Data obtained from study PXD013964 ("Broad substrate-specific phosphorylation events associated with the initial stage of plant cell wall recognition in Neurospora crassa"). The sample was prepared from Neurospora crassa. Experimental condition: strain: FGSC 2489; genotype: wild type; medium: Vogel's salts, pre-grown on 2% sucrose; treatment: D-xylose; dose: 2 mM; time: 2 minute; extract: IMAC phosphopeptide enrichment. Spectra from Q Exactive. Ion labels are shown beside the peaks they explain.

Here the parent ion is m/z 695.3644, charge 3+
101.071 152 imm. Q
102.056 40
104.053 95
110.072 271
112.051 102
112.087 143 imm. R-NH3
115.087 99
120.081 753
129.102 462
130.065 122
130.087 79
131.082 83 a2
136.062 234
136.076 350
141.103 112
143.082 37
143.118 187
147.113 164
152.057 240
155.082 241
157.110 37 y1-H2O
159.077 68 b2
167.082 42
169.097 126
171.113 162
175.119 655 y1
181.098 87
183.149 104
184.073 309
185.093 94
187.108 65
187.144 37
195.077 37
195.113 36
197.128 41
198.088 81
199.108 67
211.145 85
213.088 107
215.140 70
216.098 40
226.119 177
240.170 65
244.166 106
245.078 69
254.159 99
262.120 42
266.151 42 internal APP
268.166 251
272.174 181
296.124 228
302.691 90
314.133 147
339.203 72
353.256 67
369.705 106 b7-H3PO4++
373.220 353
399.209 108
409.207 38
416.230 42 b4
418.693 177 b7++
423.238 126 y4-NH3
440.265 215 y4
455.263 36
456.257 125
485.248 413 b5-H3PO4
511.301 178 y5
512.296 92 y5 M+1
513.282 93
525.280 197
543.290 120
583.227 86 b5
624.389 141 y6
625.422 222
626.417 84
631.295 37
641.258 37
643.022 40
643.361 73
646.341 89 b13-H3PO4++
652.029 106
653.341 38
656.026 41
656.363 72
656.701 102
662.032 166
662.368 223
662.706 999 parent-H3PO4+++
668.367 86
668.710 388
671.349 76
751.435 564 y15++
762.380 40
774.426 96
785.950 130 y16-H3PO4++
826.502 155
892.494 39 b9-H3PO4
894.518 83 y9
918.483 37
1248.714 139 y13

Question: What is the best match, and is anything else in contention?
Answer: SATRS(+79.97)PRPGSLAQAIAPPAR, probability 0.98

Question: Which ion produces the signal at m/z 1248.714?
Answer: The ion observed at m/z 1248.714 is y13. It represents the last 13 residues (PGSLAQAIAPPAR), charge 1+.

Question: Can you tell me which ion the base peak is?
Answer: The peak at m/z 662.706 belongs to parent-H3PO4+++, i.e. the whole peptide after loss of phosphoric acid.

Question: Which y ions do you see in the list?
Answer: y1, y4, y5, y6, y9, y13 and y15.

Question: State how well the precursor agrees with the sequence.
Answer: From the calculated m/z, 695.3635, an error of +1.2 ppm follows.